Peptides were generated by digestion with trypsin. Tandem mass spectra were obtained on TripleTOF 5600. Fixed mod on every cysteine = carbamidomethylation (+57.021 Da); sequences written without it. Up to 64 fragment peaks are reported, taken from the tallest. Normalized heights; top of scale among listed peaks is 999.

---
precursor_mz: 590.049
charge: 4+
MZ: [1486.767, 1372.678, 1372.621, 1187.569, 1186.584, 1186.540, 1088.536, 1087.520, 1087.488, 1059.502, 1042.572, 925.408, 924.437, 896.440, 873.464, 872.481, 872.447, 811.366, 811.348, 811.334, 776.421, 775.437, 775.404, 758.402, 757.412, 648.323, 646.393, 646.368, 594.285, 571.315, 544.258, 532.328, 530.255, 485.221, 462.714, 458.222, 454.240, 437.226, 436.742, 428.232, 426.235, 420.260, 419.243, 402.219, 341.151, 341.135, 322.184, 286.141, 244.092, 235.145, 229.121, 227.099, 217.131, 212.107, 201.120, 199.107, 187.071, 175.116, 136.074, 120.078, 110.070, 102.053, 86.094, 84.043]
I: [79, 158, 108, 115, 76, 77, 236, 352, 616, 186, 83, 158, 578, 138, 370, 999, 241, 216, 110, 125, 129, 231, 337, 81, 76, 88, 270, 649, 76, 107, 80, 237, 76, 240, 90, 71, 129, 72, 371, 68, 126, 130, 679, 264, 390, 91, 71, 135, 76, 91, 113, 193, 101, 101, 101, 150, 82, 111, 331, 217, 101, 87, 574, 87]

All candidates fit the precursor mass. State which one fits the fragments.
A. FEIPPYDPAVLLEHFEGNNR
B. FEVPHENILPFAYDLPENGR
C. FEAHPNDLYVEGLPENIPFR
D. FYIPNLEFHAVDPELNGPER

C: FEAHPNDLYVEGLPENIPFR.

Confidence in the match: confident
Interpreted peaks:
imm. E-H2O: 84.043
imm. L/I: 86.094
imm. H: 110.070
imm. Y: 136.074
y1: 175.116
internal EG: 187.071
internal DL: 229.121
internal EN: 244.092
internal VEG: 286.141
y2: 322.184
y3-NH3: 402.219
y3: 419.243
y7++: 436.742
b8++: 462.714
b4: 485.221
y4: 532.328
y5: 646.368
y6-H2O: 757.412
y6: 775.404
b7: 811.334
y7: 872.447
b8: 924.437
y9: 1042.572
b9: 1087.488
b10: 1186.540
b12: 1372.621